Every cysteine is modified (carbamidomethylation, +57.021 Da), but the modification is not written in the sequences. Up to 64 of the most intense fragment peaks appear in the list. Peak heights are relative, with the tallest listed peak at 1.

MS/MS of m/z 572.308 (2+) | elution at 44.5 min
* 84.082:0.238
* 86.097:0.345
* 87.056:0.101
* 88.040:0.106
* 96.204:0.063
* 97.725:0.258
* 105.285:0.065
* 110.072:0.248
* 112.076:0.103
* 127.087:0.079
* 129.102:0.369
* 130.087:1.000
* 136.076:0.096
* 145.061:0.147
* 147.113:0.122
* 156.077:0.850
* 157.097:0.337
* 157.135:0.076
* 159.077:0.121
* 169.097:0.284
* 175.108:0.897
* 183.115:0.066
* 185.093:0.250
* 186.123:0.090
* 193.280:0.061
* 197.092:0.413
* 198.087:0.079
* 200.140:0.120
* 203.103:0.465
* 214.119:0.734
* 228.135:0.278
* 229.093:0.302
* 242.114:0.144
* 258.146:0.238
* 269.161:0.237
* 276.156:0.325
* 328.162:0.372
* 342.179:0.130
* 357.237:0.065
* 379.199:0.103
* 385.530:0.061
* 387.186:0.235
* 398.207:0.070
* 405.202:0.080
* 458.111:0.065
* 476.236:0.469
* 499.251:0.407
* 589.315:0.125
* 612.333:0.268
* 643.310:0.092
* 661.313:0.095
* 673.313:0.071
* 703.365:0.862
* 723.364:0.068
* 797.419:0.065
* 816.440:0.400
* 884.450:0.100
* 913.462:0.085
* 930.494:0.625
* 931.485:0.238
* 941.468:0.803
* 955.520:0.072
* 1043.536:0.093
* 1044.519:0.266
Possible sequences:
* VNNLNIAEEK | 0.99
Modified residues: none
Chemical formula: C48H82N14O18
Monoisotopic mass: 1142.5932 Da
Matched intensity: 50%
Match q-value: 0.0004
From protein: Superoxide dismutase (NEMVEDRAFT_v1g236349, A7RHP7)
Protein positions: 58-67
Observed mass: 1142.601 Da
Cleavage: one end was not made by the enzyme
Residues the ladder does not order: V1-N2
Fragment assignments:
y1	147.113
y2	276.156
y3	405.202
y4	476.236
y5	589.315
y6	703.365
y7	816.440
y8	930.494
b2	214.119
b3	328.162
y1-H2O	129.102
y1-NH3	130.087
y2-H2O	258.146
y3-H2O	387.186
y8-NH3	913.462
b2-NH3	197.092
a2	186.123
int NL-CO	200.140
int NL	228.135
int NN	229.093
int NNL	342.179
Imm-K-NH3	84.082
Imm-L/I	86.097
Imm-N	87.056

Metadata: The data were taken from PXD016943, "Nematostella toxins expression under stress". Sample: Nematostella vectensis. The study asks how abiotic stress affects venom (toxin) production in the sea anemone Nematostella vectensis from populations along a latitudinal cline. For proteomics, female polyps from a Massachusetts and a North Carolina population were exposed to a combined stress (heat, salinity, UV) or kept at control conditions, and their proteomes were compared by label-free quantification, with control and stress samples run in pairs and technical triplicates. Recorded for this sample: material: whole polyps (3 females pooled); strain: North Carolina population; treatment: control (20 °C, normal conditions). The protease here was trypsin. Acquisition details: instrument Q Exactive, fragmentation HCD.